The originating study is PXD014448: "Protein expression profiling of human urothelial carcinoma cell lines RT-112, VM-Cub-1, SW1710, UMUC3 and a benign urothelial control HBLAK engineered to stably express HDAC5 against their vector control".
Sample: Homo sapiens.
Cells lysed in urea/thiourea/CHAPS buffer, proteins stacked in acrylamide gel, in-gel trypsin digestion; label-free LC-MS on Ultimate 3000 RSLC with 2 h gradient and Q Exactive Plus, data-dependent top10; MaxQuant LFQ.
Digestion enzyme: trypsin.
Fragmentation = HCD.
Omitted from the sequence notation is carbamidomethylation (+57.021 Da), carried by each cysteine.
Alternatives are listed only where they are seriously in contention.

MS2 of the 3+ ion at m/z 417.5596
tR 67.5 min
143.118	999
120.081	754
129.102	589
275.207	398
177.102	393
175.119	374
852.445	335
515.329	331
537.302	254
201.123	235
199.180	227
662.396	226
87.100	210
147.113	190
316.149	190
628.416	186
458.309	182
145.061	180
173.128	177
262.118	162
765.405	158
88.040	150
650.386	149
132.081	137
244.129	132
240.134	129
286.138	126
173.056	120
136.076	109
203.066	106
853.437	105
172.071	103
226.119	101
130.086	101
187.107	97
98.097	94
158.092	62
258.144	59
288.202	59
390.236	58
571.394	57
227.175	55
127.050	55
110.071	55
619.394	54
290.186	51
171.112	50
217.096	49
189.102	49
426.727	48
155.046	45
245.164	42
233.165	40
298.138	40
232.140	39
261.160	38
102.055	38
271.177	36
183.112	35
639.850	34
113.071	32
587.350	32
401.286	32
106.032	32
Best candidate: DGIISDIFDKK - very strong, 99%
Precursor error: +1.2 ppm | Cleavages seen: 8 of 10 | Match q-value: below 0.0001 | Source protein: Interferon-induced, double-stranded RNA-activated protein kinase (EIF2AK2, P19525) | Location: 500-510 | Precursor neutral mass: 1249.657 Da | Residues whose order the peaks leave open: D1-G2, S5-D6
Ion assignments: 88.040 (a1); 120.081 (imm. F); 129.102 (y1-H2O); 130.086 (y1-NH3); 145.061 (a2); 147.113 (y1); 155.046 (b2-H2O); 173.056 (b2); 187.107 (y3-NH3 2+); 258.144 (a3); 275.207 (y2); 286.138 (b3); 298.138 (internal ISD-H2O); 316.149 (internal ISD); 390.236 (y3); 426.727 (y7 2+); 537.302 (y4); 650.386 (y5); 852.445 (y7)